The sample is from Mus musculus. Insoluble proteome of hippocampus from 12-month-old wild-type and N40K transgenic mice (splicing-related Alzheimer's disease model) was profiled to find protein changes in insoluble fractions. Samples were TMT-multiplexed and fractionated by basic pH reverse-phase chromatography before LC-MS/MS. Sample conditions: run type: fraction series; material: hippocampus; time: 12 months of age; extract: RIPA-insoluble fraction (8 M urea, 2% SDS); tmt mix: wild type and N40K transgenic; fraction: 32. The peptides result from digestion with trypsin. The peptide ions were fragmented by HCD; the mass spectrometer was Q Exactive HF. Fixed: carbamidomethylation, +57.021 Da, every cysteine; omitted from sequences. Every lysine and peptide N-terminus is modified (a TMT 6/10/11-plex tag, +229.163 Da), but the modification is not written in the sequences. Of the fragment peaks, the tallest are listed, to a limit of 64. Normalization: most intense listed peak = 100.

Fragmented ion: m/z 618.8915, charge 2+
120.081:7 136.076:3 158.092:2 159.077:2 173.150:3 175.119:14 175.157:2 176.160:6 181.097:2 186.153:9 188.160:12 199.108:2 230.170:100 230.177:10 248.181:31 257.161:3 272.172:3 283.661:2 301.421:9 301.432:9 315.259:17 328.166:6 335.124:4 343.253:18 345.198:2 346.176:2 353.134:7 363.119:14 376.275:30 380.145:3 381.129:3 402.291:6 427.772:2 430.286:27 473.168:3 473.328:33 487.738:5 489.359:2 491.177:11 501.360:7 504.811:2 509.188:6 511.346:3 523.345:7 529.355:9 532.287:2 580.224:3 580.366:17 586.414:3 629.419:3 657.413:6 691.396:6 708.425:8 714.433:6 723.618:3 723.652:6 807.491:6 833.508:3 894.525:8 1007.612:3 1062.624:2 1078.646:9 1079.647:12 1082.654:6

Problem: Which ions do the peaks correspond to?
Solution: 120.081 is immonium F | 230.170 is tag ion | 315.259 is a1 | 343.253 is b1 | 376.275 is y1 | 402.291 is a2 | 430.286 is b2 | 501.360 is a3 | 511.346 is b3-H2O | 523.345 is y2 | 529.355 is b3 | 580.366 is y3 | 629.419 is a4 | 657.413 is b4 | 691.396 is y4-NH3 | 708.425 is y4 | 714.433 is b5 | 807.491 is y5 | 894.525 is y6

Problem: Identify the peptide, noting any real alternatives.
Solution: LSVQGFK (prob. 99%)